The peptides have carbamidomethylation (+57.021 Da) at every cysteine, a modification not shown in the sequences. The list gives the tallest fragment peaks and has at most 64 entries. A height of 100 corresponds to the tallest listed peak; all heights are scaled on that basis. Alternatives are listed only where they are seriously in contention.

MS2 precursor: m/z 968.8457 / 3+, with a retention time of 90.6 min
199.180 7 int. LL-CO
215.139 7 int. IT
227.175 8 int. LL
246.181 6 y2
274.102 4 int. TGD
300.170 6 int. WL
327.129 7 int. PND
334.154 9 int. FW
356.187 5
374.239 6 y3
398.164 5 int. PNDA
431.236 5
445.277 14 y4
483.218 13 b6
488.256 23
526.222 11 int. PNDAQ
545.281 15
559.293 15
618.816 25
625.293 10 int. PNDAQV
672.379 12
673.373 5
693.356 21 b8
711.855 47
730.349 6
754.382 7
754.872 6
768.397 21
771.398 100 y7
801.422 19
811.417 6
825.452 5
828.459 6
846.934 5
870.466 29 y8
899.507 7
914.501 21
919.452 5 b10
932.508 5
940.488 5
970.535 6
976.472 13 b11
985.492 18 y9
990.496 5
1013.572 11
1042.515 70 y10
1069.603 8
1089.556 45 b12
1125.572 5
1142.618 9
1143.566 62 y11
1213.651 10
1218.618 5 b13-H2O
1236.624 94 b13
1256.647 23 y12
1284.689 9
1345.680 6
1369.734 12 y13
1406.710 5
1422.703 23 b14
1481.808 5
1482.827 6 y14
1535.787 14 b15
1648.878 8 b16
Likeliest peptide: APGGAEPLPEGLFWLLITGDVPNDAQVK
Estimated probability: 95%
PTMs: none
Error: +2.9 ppm
Matched intensity: 65%
Residues the ladder does not order: A1-E6, P7-L8, P9-E10, P22-D24, V27-K28

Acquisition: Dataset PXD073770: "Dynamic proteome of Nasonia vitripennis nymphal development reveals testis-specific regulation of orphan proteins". Material from Nasonia vitripennis was analysed. The protease used was trypsin. Mass spectrometer used: Q Exactive HF.